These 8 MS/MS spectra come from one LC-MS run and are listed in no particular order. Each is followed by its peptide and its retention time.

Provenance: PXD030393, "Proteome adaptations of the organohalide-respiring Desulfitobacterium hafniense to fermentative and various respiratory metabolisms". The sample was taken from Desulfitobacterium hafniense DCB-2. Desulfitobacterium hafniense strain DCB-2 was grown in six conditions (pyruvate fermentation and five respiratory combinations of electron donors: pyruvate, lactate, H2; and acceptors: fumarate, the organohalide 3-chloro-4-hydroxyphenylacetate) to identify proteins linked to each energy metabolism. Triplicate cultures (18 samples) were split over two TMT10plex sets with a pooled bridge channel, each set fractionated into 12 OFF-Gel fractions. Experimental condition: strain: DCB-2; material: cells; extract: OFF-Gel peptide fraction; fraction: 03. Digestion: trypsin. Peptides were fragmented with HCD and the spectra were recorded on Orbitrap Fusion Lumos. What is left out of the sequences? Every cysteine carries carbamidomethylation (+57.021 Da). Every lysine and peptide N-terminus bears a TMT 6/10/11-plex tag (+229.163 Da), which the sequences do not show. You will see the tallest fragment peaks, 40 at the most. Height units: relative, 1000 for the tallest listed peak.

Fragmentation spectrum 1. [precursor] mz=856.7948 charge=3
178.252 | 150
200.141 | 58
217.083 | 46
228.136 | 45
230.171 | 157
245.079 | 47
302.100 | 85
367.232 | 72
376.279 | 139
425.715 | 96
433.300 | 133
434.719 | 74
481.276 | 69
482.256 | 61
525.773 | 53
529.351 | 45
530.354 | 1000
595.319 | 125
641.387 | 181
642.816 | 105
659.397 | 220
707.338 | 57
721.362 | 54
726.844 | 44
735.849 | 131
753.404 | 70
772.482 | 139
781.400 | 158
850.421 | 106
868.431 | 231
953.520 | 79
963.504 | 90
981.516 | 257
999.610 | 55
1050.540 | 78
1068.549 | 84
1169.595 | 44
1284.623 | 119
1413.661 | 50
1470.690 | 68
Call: HNNWSLSTDEGVNLLEPGK
Reliability: 0.99
Assigned peaks:
y1: 376.279
y2: 433.300
y3: 530.354
y4: 659.397
y5: 772.482
y7: 999.610
b1: 367.232
b2: 481.276
b3: 595.319
b4: 781.400
b5: 868.431
b5²⁺: 434.719
b6: 981.516
b7: 1068.549
b8: 1169.595
b9: 1284.623
b9²⁺: 642.816
b10: 1413.661
b10²⁺: 707.338
b11: 1470.690
b11²⁺: 735.849
y4-H2O: 641.387
b5-H2O: 850.421
b5-H2O²⁺: 425.715
b6-H2O: 963.504
b6-H2O²⁺: 482.256
b7-H2O: 1050.540
b7-H2O²⁺: 525.773
b11-H2O²⁺: 726.844
a4: 753.404
a6: 953.520
NL-CO internal: 200.141
TD internal: 217.083
NL internal: 228.136
DE internal: 245.079
DEG internal: 302.100
cleaved tag: 230.171
Eluted at 94.1 min

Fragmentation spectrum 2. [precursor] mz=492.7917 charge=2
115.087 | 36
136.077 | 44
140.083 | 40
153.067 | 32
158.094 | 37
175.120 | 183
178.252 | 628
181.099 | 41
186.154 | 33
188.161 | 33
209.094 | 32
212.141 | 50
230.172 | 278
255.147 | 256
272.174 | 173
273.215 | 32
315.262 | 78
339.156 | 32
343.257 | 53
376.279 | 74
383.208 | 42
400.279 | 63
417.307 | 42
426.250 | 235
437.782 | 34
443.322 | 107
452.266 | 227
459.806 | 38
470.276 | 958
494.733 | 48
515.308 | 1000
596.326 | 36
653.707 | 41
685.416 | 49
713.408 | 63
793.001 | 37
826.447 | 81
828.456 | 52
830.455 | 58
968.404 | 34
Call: LGDPTPR
Reliability: 0.95
Assigned peaks:
y1: 175.120
y2: 272.174
y4: 470.276
b1: 343.257
b2: 400.279
b3: 515.308
b5: 713.408
y1-NH3: 158.094
y2-NH3: 255.147
y4-H2O: 452.266
a1: 315.262
a5: 685.416
cleaved tag: 230.172
Eluted at 58.6 min

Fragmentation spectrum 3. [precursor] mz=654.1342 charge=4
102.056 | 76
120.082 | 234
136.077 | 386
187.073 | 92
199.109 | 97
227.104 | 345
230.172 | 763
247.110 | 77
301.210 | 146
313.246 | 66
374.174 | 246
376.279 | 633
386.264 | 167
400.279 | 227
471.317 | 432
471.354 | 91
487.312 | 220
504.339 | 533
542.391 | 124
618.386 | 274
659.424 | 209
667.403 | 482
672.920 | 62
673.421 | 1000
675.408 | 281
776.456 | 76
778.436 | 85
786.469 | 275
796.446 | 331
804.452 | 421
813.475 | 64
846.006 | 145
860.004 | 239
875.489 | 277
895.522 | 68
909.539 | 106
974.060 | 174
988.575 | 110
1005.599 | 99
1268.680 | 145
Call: AVAFGEALKPEFVEYQK
Reliability: 0.99
Assigned peaks:
y1: 376.279
y2: 504.339
y3: 667.403
y4: 796.446
y5: 895.522
y8: 1268.680
y9²⁺: 813.475
b1: 301.210
b2: 400.279
b3: 471.317
b4: 618.386
b5: 675.408
b6: 804.452
b7: 875.489
b8: 988.575
b9²⁺: 673.421
b11²⁺: 786.469
b12²⁺: 860.004
b13²⁺: 909.539
b14²⁺: 974.060
y2-NH3: 487.312
y4-H2O: 778.436
a6: 776.456
GE internal: 187.073
PE-CO internal: 199.109
PE internal: 227.104
PEF internal: 374.174
LK internal: 471.354
ALK internal: 542.391
imm. E: 102.056
imm. F: 120.082
imm. Y: 136.077
cleaved tag: 230.172
Eluted at 102.4 min

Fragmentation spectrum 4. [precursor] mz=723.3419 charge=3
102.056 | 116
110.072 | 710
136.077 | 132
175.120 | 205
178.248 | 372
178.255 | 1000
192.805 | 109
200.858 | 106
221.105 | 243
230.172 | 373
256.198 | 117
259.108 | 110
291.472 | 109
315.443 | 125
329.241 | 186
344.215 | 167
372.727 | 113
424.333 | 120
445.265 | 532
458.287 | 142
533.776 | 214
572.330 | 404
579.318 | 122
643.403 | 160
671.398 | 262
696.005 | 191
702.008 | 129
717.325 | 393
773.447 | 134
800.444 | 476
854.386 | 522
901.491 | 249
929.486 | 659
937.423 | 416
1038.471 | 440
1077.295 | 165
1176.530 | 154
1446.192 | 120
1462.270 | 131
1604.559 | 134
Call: VENVEEHTM(+15.99)HSEYYR
Reliability: 0.99
Assigned peaks:
y1: 175.120
y5: 717.325
y6: 854.386
b1: 329.241
b2: 458.287
b3: 572.330
b4: 671.398
b5: 800.444
b6: 929.486
b7²⁺: 533.776
y7-CH4SO: 937.423
y8-CH4SO: 1038.471
a4: 643.403
a6: 901.491
precursor-CH4SO³⁺: 702.008
imm. E: 102.056
imm. H: 110.072
imm. Y: 136.077
cleaved tag: 230.172
Eluted at 57.3 min

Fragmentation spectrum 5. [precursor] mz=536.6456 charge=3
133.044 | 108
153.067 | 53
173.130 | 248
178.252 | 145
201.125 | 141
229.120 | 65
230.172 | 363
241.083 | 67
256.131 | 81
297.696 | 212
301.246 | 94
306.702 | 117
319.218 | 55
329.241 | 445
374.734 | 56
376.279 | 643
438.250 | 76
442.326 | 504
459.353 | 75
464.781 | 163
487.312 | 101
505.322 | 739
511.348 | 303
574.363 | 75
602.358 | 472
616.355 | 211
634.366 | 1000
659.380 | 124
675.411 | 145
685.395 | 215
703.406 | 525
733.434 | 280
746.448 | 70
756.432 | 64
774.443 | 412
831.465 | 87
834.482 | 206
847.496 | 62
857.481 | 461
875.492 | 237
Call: VICTATVEEK
Reliability: 0.99
Assigned peaks:
y1: 376.279
y2: 505.322
y3: 634.366
y4: 733.434
y5: 834.482
b1: 329.241
b2: 442.326
b3: 602.358
b4: 703.406
b5: 774.443
b6: 875.492
y2-H2O: 487.312
y3-H2O: 616.355
b4-H2O: 685.395
b5-H2O: 756.432
b6-H2O: 857.481
a1: 301.246
a3: 574.363
a4: 675.411
a5: 746.448
a6: 847.496
TV-CO internal: 173.130
TV internal: 201.125
VE internal: 229.120
imm. C(cam): 133.044
cleaved tag: 230.172
Eluted at 77.7 min

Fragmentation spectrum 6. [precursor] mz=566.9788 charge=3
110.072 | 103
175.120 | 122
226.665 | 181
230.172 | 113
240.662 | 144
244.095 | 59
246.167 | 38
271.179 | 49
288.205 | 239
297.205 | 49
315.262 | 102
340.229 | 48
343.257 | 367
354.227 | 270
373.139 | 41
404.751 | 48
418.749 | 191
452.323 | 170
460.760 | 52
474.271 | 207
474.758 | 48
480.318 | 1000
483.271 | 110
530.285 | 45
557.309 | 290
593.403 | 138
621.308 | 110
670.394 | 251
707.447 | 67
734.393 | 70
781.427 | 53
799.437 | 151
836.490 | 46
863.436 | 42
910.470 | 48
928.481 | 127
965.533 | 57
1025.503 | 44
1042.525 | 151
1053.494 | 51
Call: LHINEELM(+15.99)GELR
Reliability: 0.99
Assigned peaks:
y1: 175.120
y2: 288.205
y4: 474.271
y5: 621.308
y6: 734.393
y7: 863.436
b1: 343.257
b2: 480.318
b2²⁺: 240.662
b3: 593.403
b3²⁺: 297.205
b4: 707.447
b4²⁺: 354.227
b5: 836.490
b5²⁺: 418.749
b6: 965.533
b6²⁺: 483.271
y2-NH3: 271.179
y5-CH4SO: 557.309
y6-CH4SO: 670.394
y7-CH4SO: 799.437
y8-CH4SO: 928.481
y9-CH4SO: 1042.525
b6-NH3²⁺: 474.758
a1: 315.262
a2: 452.323
NE internal: 244.095
NEE internal: 373.139
imm. H: 110.072
cleaved tag: 230.172
Eluted at 81.6 min

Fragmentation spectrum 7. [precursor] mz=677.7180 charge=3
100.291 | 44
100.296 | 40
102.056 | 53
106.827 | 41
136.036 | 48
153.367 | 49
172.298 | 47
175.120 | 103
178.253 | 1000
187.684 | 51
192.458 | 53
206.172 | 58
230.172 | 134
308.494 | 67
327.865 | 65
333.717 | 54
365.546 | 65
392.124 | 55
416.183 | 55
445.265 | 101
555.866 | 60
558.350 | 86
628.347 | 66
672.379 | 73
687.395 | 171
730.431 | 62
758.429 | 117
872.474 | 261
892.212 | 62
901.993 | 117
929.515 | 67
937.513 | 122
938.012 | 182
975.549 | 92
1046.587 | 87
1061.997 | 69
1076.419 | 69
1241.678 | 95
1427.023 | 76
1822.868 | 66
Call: SQIEANIANAEKER
Reliability: 0.99
Assigned peaks:
y1: 175.120
y6: 975.549
y7: 1046.587
b2: 445.265
b3: 558.350
b4: 687.395
b5: 758.429
b6: 872.474
b10: 1241.678
a5: 730.431
imm. E: 102.056
cleaved tag: 230.172
Eluted at 71.4 min

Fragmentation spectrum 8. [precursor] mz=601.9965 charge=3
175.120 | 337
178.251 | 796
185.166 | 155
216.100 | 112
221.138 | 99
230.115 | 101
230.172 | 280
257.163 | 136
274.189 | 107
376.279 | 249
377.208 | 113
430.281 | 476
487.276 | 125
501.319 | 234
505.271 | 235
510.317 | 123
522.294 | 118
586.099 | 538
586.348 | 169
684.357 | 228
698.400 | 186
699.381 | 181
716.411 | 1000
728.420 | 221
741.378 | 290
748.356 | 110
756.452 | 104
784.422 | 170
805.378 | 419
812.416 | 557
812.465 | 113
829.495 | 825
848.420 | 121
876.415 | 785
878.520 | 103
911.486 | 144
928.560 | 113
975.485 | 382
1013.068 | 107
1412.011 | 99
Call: M(+15.99)QQDGAVINTAGVVR
Reliability: 0.99
Assigned peaks:
y1: 175.120
y2: 274.189
y4: 430.281
y5: 501.319
y7: 716.411
y8: 829.495
y9: 928.560
b1: 377.208
b2: 505.271
b4: 748.356
b5: 805.378
b6: 876.415
b7: 975.485
y2-NH3: 257.163
y7-H2O: 698.400
y7-NH3: 699.381
y8-NH3: 812.465
b4-CH4SO: 684.357
b5-CH4SO: 741.378
b6-CH4SO: 812.416
b7-CH4SO: 911.486
a6: 848.420
NT internal: 216.100
TAG internal: 230.115
cleaved tag: 230.172
Eluted at 71.7 min